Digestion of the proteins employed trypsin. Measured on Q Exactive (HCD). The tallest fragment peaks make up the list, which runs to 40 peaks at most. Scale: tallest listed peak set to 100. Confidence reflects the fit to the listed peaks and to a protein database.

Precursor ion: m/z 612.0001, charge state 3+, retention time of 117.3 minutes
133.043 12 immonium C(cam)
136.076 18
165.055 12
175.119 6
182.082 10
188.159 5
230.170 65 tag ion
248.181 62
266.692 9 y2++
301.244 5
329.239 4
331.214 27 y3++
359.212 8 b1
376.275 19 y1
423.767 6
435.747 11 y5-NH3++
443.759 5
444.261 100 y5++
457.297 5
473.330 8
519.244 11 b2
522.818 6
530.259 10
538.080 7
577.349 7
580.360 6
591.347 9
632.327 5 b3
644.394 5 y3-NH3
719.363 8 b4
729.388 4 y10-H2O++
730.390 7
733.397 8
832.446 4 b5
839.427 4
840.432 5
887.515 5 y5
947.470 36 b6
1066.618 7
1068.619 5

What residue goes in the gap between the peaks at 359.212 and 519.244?
Here the gap is 160.032, a match for cysteine (C) with carbamidomethylation with its residue mass of 160.031.

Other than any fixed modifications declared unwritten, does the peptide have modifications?
Yes, the following: a TMT 6/10/11-plex tag on the N-terminus, carbamidomethylation on C2 and a TMT 6/10/11-plex tag on K11.

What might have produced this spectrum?
1. (tmt)-EC(cam)LSLDPEERK(tmt): confident

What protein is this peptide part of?
Nuclear receptor coactivator 7 (NCOA7, Q8NI08), residues 438 to 448.

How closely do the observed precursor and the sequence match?
The m/z calculates to 611.9975, so the error is +4.2 ppm.